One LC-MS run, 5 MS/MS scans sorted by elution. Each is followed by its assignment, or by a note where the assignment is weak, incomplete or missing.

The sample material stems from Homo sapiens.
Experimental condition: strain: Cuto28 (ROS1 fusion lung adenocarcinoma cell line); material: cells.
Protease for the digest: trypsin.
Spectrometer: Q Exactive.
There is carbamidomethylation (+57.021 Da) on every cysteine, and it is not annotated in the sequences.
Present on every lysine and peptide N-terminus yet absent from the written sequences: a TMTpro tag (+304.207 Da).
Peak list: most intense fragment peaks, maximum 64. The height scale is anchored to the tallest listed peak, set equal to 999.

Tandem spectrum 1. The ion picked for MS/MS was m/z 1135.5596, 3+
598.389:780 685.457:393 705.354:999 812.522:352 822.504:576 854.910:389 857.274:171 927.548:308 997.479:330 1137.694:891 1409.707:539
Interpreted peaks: 598.39 y2 | 812.52 y4 | 927.55 y5 | 1137.69 y7 | 997.48 y14(2+) | 685.46 b4 | 1409.71 b10 | 705.35 b10(2+) | 854.91 b13(2+)
Potential peptides: {"VPLAHPEDMDPSDNY[Phospho]AEPIDTIFK with an M+2 precursor": 0.85, "something unlisted": 0.15}

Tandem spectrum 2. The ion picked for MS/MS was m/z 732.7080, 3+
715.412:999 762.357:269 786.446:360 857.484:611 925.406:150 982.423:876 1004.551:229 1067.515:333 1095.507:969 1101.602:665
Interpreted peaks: 715.41 y7 | 786.45 y8 | 857.48 y9 | 1004.55 y10 | 1101.60 y11 | 925.41 b4 | 982.42 b5 | 1095.51 b6 | 1067.52 a6
Potential peptides: {"VDY[Phospho]YGIPFAAPTALASR": 0.70, "VDYY[Phospho]GIPFAAPTALASR": 0.20}
These differ only in where the modification sits.

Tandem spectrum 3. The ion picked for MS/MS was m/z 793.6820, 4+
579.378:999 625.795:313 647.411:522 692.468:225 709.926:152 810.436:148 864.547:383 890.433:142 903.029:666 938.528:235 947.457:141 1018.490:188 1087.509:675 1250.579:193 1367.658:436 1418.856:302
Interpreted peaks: 579.38 y2 | 692.47 y3 | 864.55 y5 | 1418.86 y11 | 709.93 y11(2+) | 903.03 y15(2+) | 647.41 b4 | 890.43 b5 | 947.46 b6 | 1018.49 b7 | 1367.66 b10 | 1087.51 b8-H2O | 1250.58 b9-H2O
Potential peptides: {"TAGIY[Phospho]GASYVPFAAPATATIATLQK": 0.90}

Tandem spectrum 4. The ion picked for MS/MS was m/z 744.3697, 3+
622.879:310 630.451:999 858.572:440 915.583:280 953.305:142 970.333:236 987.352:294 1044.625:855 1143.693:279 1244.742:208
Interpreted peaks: 987.35 y8 | 630.45 b3 | 915.58 b6 | 1044.63 b7 | 1143.69 b8 | 1244.74 b9 | 970.33 y8-NH3
Potential peptides: {"VLLLDGEVTPY[Phospho]ANTNNN": 0.85, "something unlisted": 0.15}

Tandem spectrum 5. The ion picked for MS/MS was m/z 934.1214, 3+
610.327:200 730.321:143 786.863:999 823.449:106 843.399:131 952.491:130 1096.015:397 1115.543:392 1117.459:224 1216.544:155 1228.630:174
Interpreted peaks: 610.33 y6 | 823.45 y8 | 952.49 y9 | 1115.54 y10 | 1228.63 y11 | 1117.46 b6 | 1216.54 b7
Potential peptides: {"EVPY[Phospho]EDVENLIYENVAAIQAH": 0.90}